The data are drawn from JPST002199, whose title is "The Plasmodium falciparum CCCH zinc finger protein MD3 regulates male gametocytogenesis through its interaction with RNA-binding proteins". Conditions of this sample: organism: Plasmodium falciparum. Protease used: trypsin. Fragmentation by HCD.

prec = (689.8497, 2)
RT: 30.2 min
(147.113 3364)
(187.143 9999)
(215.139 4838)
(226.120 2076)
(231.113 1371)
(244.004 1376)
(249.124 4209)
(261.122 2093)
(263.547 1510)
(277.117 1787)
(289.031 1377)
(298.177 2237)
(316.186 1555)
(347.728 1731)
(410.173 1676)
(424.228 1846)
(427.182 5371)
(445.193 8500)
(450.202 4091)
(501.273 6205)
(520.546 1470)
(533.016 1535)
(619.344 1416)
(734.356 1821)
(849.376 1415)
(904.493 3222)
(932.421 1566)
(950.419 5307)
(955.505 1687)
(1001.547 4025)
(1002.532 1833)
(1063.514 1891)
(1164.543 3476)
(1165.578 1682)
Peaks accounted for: 147.113 y(1) +K | 450.202 y(4) +GMD | 734.356 y(7) +NGI | 849.376 y(8) +D | 950.419 y(9) +T | 1063.514 y(10) +I | 1164.543 y(11) +T | 215.139 b(2) +TL | 316.186 b(3) +T | 932.421 y(9)-H2O | 298.177 b(3)-H2O | 187.143 a(2)
Leading candidate: TLTITDNGIGMDK [0.99]
Mods: none
Explained intensity: 42%
Measured neutral mass: 1377.685 Da
Residues whose order the peaks leave open: T1-L2, N7-I9, G10-D12